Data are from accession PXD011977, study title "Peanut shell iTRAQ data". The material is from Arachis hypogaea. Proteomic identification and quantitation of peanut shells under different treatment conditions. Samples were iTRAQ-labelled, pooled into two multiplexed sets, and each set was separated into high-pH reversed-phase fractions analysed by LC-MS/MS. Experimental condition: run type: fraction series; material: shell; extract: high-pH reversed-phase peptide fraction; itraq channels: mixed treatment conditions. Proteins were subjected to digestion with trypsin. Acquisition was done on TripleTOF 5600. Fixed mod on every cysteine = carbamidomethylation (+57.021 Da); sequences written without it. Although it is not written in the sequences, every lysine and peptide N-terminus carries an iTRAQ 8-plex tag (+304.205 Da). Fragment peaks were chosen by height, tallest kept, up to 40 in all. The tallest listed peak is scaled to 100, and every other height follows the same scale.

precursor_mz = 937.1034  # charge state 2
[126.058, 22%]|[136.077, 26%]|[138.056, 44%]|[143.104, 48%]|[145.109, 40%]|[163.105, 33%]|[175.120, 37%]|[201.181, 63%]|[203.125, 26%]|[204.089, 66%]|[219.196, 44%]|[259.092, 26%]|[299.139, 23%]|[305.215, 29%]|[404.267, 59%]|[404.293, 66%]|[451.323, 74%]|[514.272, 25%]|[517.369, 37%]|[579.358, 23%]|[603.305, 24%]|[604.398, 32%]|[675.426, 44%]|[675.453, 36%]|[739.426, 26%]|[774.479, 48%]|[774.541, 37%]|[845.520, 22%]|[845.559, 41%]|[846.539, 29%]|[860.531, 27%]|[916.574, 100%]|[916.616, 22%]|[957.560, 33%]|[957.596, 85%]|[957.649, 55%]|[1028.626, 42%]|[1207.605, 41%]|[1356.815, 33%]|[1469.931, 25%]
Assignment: VISAVAAPPALQK
Match probability: 0.98
Other contenders: nothing close
Modifications: only the fixed ones; Calculated monoisotopic mass: 1872.1658 Da; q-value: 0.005; Order taken from the database: V1-I2, V5-A6, P8-Q12
Annotated peaks: 916.574 b7, 957.596 y6, 451.323 y1, 675.426 b4, 1028.626 y7, 517.369 b2, 1356.815 y11, 604.398 b3